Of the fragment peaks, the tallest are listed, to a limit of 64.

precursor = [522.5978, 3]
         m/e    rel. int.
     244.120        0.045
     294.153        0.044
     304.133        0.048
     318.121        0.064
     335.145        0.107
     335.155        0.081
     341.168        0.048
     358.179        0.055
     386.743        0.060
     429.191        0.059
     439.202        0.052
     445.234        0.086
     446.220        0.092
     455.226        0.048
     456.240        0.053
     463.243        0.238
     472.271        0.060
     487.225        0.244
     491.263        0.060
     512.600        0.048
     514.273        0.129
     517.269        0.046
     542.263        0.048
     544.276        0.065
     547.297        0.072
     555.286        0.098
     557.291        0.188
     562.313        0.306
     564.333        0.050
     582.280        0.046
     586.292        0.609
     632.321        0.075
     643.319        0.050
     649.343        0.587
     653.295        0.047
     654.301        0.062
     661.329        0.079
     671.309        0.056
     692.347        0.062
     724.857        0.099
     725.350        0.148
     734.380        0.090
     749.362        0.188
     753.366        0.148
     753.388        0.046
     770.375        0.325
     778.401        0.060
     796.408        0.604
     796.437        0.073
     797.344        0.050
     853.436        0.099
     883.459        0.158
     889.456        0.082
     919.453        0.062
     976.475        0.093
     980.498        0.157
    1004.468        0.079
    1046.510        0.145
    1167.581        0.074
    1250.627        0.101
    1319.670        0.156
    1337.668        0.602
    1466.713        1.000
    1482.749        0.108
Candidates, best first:
  VESRNPSFSVKC(cam)R (very strong)
Modifications: carbamidomethylation on C12; Chemical formula: C65H108N22O21S; Error: -4.1 ppm; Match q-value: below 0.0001; Protein: Cysteine synthase A (cysK, P0ABK6); Protein positions: 32-44; Taxon: Escherichia coli; Order taken from the database: R4-N5, C12-R13
What each peak is: y2 = 335.145, y3 = 463.243, y4 = 562.313, y5 = 649.343, y6 = 796.408, y7 = 883.459, y8 = 980.498, y10 = 1250.627, y11 = 1337.668, y12 = 1466.713, b5 = 586.292, b7 = 770.375, b9 = 1004.468, y2-NH3 = 318.121, y3-H2O = 445.234, y3-NH3 = 446.220, y5-NH3 = 632.321, y6-H2O = 778.401, y11-H2O = 1319.670, y12-H2O²⁺ = 724.857, y12-NH3²⁺ = 725.350, b4-NH3 = 455.226, a9 = 976.475, internal SRN = 358.179, internal ESRN = 487.225

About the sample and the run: Organisms in this study: Saccharomyces cerevisiae and Escherichia coli str. K-12 substr. W3110. The sample: extract: newly synthesised protein eluate (amino acid-blocked streptavidin beads). The sample was digested using trypsin. Mass spectrometer: Bruker Daltonics timsTOF series.